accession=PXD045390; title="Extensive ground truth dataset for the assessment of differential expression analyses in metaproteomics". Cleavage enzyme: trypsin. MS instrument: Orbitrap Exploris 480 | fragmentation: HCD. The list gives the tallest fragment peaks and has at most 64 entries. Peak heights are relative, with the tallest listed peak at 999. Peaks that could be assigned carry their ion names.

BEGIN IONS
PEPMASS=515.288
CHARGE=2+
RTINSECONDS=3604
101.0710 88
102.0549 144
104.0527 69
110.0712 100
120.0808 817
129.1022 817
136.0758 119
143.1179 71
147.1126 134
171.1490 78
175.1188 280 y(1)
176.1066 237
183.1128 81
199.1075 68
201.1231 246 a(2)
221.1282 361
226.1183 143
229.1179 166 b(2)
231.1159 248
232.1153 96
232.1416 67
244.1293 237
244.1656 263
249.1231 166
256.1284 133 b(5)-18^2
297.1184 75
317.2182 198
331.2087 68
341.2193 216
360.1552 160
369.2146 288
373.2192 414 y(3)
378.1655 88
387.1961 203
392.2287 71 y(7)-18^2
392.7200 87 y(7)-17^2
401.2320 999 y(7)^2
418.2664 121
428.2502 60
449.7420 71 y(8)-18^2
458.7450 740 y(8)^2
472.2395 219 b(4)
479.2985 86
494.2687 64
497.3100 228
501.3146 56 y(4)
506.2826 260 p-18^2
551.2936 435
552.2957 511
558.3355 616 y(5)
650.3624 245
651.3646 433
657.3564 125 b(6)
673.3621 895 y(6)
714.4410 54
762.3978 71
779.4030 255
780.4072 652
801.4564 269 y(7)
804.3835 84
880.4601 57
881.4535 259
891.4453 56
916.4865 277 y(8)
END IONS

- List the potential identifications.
  IDKDGKPTR
Match confidence: 0.99
Not ruled out: none found

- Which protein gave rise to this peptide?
  Large ribosomal subunit protein uL24 (rplX, Q1MID0, Rhizobium johnstonii), residues 71 to 79.

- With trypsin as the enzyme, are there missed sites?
  1: after K3.